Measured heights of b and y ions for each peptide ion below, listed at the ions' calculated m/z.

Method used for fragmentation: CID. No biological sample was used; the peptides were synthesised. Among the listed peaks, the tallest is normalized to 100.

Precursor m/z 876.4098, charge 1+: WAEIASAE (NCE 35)
258.1237; 2 "b2" / 387.1663; 12 "b3" / 490.2508; 13 "y5" / 500.2504; 18 "b4"
571.2875; 40 "b5" / 619.2933; 8 "y6" / 658.3195; 34 "b6" / 729.3566; 100 "b7"

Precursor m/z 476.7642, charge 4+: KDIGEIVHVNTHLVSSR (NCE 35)
175.1190; 2 "y1" / 244.1292; 1 "b2" / 281.1714; 5 "y5++" / 331.1906; 1 "b9+++"
349.1830; 23 "y3" / 349.7008; 7 "y6++" / 357.2133; 1 "b3" / 378.2185; 2 "b7++"
383.8756; 26 "y10+++" / 400.2247; 3 "y7++" / 414.2347; 2 "b4" / 416.8984; 8 "y11+++"
446.7480; 6 "b8++" / 448.2514; 62 "y4" / 454.5931; 20 "y12+++" / 457.2462; 11 "y8++"
486.2684; 5 "b13+++" / 496.2822; 2 "b9++" / 497.6073; 7 "y13+++" / 506.7803; 20 "y9++"
516.6145; 28 "y14+++" / 519.2912; 5 "b14+++" / 543.2773; 7 "b5" / 548.3019; 3 "b15+++"
553.3036; 2 "b10++" / 554.3091; 41 "y15+++" / 561.3355; 24 "y5" / 575.3098; 24 "y10++"
577.3126; 2 "b16+++" / 592.6515; 100 "y16+++" / 603.8275; 4 "b11++" / 624.8440; 9 "y11++"
656.3614; 9 "b6" / 672.3569; 30 "b12++" / 681.3860; 9 "y12++" / 698.3944; 2 "y6"
728.8990; 3 "b13++" / 745.9073; 3 "y13++" / 755.4298; 5 "b7" / 774.4181; 34 "y14++"
913.4850; 2 "y8"

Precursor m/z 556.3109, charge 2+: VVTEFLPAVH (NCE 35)
199.1441; 14 "b2" / 255.1452; 2 "y2" / 300.1918; 8 "b3" / 326.1823; 2 "y3"
423.2350; 87 "y4" / 429.2344; 15 "b4" / 457.2425; 77 "y8++" / 506.7767; 6 "y9++"
536.3191; 38 "y5" / 576.3028; 18 "b5" / 683.3875; 70 "y6" / 689.3868; 51 "b6"
786.4396; 1 "b7" / 812.4301; 19 "y7" / 913.4778; 100 "y8" / 956.5452; 4 "b9"

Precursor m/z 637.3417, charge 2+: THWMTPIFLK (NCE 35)
239.1139; 26 "b2" / 260.1969; 1 "y2" / 407.2653; 3 "y3" / 425.1932; 19 "b3"
507.7469; 1 "b8++" / 556.2336; 4 "b4" / 586.8179; 11 "y9++" / 617.4021; 8 "y5"
657.2814; 3 "b5" / 718.4498; 10 "y6" / 849.4903; 28 "y7" / 867.4182; 2 "b7"
1014.4866; 4 "b8" / 1035.5696; 100 "y8" / 1127.5707; 4 "b9"

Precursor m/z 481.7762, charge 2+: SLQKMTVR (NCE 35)
175.1190; 12 "y1" / 201.1234; 20 "b2" / 274.1874; 8 "y2" / 317.6889; 3 "y5++"
329.1819; 11 "b3" / 375.2350; 33 "y3" / 381.7182; 36 "y6++" / 438.2602; 18 "y7++"
457.2769; 8 "b4" / 506.2755; 97 "y4" / 588.3174; 11 "b5" / 634.3705; 100 "y5"
689.3651; 5 "b6" / 762.4291; 68 "y6" / 788.4335; 6 "b7"

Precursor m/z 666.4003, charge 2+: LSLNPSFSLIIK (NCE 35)
201.1234; 2 "b2" / 260.1969; 3 "y2" / 314.2074; 1 "b3" / 373.2809; 2 "y3"
428.2504; 24 "b4" / 452.7787; 8 "y8++" / 486.3650; 2 "y4" / 509.8002; 7 "y9++"
525.3031; 1 "b5" / 566.3422; 9 "y10++" / 573.3970; 5 "y5" / 609.8583; 2 "y11++"
612.3351; 1 "b6" / 720.4655; 2 "y6" / 807.4974; 4 "y7" / 904.5502; 100 "y8"
959.5197; 1 "b9" / 1018.5931; 27 "y9" / 1072.6038; 2 "b10" / 1131.6772; 6 "y10"
1185.6877; 3 "b11" / 1218.7092; 2 "y11"

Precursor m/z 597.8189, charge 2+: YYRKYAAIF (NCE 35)
279.1703; 5 "y2" / 306.1686; 1 "b4++" / 327.1339; 3 "b2" / 423.2189; 6 "b6++"
458.7374; 13 "b7++" / 483.2350; 3 "b3" / 515.2795; 100 "b8++" / 611.3300; 3 "b4"
774.3933; 4 "b5" / 845.4304; 10 "b6" / 868.5040; 1 "y7" / 916.4676; 14 "b7"
1029.5516; 3 "b8"